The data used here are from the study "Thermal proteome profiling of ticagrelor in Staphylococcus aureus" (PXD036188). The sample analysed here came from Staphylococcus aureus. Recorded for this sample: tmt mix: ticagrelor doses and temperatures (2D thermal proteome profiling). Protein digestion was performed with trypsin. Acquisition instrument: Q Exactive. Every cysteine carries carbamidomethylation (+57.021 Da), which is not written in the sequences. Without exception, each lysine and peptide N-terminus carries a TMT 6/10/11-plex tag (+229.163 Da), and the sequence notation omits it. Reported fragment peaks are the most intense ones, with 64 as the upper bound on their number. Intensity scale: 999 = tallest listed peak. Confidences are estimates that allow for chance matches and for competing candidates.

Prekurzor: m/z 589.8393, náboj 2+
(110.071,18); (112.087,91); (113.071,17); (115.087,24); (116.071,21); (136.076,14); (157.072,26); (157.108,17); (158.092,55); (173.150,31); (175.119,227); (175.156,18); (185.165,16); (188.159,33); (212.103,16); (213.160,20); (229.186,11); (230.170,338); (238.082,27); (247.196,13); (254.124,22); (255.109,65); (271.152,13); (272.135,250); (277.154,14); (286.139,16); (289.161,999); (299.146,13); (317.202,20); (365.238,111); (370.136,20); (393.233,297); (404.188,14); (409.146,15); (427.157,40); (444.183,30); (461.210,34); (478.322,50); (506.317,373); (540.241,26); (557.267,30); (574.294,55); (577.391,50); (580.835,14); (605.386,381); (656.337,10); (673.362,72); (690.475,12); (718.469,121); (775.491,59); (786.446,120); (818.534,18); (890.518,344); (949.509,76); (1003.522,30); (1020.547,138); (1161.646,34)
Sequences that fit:
1. YLVLGDNR	near certain
Formula: C50[13C]4H88N13[15N]O15; Monoisotopic mass: 1177.6658 Da; Error: -1.5 ppm; Intensity explained: 84%; Order taken from the database: none
Assigned peaks:
112.09	Imm-R-NH3
136.08	Imm-Y
157.11	y(1)-H2O
158.09	y(1)-NH3
175.12	y(1)
185.17	internal LV-CO
213.16	internal LV
230.17	whole tag
271.15	y(2)-H2O
272.14	y(2)-NH3
286.14	internal LGD
289.16	y(2)
365.24	a(1)
393.23	b(1)
404.19	y(3)
444.18	y(4)-NH3
461.21	y(4)
478.32	a(2)
506.32	b(2)
557.27	y(5)-NH3
574.29	y(5)
577.39	a(3)
580.84	prec-H2O²⁺
605.39	b(3)
656.34	y(6)-NH3
673.36	y(6)
690.48	a(4)
718.47	b(4)
775.49	b(5)
786.45	y(7)
890.52	b(6)